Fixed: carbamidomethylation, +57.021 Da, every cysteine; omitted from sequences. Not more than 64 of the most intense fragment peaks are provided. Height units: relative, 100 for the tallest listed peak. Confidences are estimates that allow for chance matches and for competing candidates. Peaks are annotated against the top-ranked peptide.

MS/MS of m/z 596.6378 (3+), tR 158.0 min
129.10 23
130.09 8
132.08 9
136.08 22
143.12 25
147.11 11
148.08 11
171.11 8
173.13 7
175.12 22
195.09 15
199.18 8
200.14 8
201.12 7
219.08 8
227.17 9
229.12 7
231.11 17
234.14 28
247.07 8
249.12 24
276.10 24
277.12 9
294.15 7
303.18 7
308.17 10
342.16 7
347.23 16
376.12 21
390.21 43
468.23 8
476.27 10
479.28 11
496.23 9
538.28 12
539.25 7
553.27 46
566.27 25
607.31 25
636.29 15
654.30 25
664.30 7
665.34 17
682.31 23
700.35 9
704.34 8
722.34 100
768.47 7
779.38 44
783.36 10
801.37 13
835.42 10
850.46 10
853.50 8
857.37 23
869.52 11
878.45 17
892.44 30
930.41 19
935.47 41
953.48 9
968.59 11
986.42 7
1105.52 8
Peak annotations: 147.11 [y1+], 234.14 [y2+], 347.23 [y3+], 476.27 [y4+], 607.31 [y5+], 722.34 [y6+], 835.42 [y7+], 892.44 [y8+], 277.12 [b2+], 953.48 [b10+], 129.10 [y1-H2O+], 130.09 [y1-NH3+], 566.27 [b5-H2O+], 665.34 [b6-H2O+], 779.38 [b8-H2O+], 878.45 [b9-H2O+], 935.47 [b10-H2O+], 468.23 [b10-H2O++], 249.12 [a2+], 143.12 [internal-LG-CO], 171.11 [internal-LG], 173.13 [internal-IS-CO], 195.09 [internal-GH], 201.12 [internal-IS], 219.08 [internal-DM-CO], 229.12 [internal-ID], 247.07 [internal-DM], 294.15 [internal-GHV], 308.17 [internal-LGH], 376.12 [internal-DME]
Peptide call: EFLGHVGGVGIDMEISK
Confidence in the match: 99%
Calculated mass: 1786.8924 Da
Precursor error: -0.4 ppm
Protein match: Dihydrolipoyl dehydrogenase, mitochondrial (DLD, P09622)
Residues: 243-259
Precursor neutral mass: 1786.892 Da
Residues whose order the peaks leave open: E1-F2, L3-V9

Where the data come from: The biological material was derived from Homo sapiens. Sample details: strain: K562; treatment: none (nuclear proteome); extract: nuclear extract, FASP digest; method: label-free, UPS2 spike-in. Peptides were fragmented with HCD.